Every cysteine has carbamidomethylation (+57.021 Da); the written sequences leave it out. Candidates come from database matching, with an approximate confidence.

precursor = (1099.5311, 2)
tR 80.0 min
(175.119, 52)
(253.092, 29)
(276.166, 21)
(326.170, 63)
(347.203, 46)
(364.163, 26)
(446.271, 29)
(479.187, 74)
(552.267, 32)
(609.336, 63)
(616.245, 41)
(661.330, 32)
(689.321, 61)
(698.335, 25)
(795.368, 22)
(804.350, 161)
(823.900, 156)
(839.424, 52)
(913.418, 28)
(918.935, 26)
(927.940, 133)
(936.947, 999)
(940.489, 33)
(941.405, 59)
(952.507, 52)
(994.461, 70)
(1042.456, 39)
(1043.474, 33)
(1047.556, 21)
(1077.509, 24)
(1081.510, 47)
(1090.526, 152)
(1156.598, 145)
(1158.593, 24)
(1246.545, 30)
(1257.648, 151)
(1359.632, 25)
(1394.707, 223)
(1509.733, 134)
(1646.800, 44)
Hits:
- [Delta:H(2)C(2)]-IADPEHDHTGFLTEYVATR: highly likely
Modifications: an acetaldehyde adduct on the N-terminus
Precursor error: +1.7 ppm
Share of listed intensity explained: 93%
Cleavages seen: 14 of 18
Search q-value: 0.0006
Protein's organism: Mus musculus
Assignments: y1 = 175.119 | y2 = 276.166 | y3 = 347.203 | y4 = 446.271 | y5 = 609.336 | y7 = 839.424 | y8 = 952.507 | y10 = 1156.598 | y11 = 1257.648 | y12 = 1394.707 | y13 = 1509.733 | y14 = 1646.800 | y14++ = 823.900 | y16++ = 936.947 | y17++ = 994.461 | b3 = 326.170 | b5 = 552.267 | b6 = 689.321 | b7 = 804.350 | b8 = 941.405 | b9 = 1042.456 | b11 = 1246.545 | b12 = 1359.632 | b14++ = 795.368 | y16-H2O++ = 927.940 | a6 = 661.330 | a8 = 913.418 | precursor-H2O++ = 1090.526 | internal HD = 253.092 | internal PEH = 364.163 | internal DPEH = 479.187 | internal PEHDH = 616.245

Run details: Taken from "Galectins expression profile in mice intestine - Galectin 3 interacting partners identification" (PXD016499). The sample derives from Mus musculus. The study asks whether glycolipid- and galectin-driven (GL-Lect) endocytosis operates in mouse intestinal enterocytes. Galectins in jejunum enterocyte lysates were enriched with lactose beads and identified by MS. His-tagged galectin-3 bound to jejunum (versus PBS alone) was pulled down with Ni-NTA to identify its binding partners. Recorded for this sample: strain: C57BL/6; material: jejunum enterocytes. Proteolytic enzyme: trypsin. Fragmentation by HCD.